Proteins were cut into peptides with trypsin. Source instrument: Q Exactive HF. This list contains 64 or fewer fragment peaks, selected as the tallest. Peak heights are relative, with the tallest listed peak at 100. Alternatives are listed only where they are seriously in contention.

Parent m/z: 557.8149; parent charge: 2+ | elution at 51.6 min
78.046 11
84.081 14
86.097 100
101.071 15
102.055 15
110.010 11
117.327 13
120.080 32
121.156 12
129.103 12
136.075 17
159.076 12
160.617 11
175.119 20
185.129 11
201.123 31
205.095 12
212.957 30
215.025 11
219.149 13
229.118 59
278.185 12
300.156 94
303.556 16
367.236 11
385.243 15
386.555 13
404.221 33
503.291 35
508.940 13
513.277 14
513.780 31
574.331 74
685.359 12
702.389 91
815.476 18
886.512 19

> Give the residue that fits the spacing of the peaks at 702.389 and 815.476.
gap=113.087; residue=leucine or isoleucine (L/I); residue mass=113.084

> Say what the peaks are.
175.119 [y1 +R]; 404.221 [y4 +SAA]; 503.291 [y5 +V]; 574.331 [y6 +A]; 702.389 [y7 +Q]; 815.476 [y8 +L]; 886.512 [y9 +A]; 229.118 [b2 +LD]; 300.156 [b3 +A]; 685.359 [y7-NH3]; 201.123 [a2]; 159.076 [internal-SA]; 185.129 [internal-AL]; 86.097 [imm L/I]; 101.071 [imm Q]

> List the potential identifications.
LDALQAVSAAR (prob. 0.99)

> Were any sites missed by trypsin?
Missed sites: 0.